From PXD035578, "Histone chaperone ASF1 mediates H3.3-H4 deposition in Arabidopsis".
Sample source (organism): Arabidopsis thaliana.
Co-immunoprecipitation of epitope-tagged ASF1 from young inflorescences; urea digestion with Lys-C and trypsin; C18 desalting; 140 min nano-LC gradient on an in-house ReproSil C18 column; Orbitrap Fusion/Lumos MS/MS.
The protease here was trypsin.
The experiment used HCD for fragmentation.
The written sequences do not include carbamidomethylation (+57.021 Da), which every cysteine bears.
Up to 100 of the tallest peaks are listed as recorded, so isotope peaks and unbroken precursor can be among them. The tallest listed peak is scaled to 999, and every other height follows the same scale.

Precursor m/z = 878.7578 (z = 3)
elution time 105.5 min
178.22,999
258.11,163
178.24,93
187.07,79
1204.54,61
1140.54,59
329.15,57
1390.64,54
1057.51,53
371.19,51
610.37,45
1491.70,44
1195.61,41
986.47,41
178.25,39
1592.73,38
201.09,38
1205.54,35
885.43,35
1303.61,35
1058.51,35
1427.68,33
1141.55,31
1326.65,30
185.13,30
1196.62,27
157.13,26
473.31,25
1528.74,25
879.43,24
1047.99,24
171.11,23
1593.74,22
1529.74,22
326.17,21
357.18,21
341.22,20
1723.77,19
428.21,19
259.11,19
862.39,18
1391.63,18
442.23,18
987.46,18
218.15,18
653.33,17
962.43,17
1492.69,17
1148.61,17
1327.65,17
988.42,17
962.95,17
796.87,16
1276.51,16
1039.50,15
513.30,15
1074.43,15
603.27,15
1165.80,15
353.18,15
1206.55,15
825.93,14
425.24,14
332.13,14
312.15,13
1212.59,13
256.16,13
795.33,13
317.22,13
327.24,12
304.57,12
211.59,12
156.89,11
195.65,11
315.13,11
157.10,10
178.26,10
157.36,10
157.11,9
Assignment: GEAIAVGIAEMTTSVM(+15.99)ATCDHGVVAK
P(correct): 99%
Modifications: oxidation on M16 | Theoretical neutral mass: 2633.2499 Da | Error: +0.6 ppm | Intensity explained: 40% | Backbone bonds with an ion: 18 of 25 | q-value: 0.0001
Ion assignments: 187.07 [b2], 218.15 [y2], 256.16 [internal AIA], 258.11 [b3], 259.11 [b3+i], 317.22 [y3], 332.13 [internal AEM], 341.22 [internal IAVG], 353.18 [b4-H2O], 371.19 [b4], 442.23 [b5], 473.31 [y5], 610.37 [y6], 796.87 [y15^2], 862.39 [y16^2], 885.43 [y8], 962.43 [y18^2], 986.47 [y9], 1039.50 [y10-H2O], 1057.51 [y10], 1058.51 [y10+i], 1140.54 [y11-CH4SO], 1141.55 [y11-CH4SO+i], 1204.54 [y11], 1205.54 [y11+i], 1206.55 [y11+2i], 1303.61 [y12], 1326.65 [y13-CH4SO], 1327.65 [y13-CH4SO+i], 1390.64 [y13], 1427.68 [y14-CH4SO], 1491.70 [y14], 1528.74 [y15-CH4SO], 1529.74 [y15-CH4SO+i], 1592.73 [y15], 1593.74 [y15+i], 1723.77 [y16]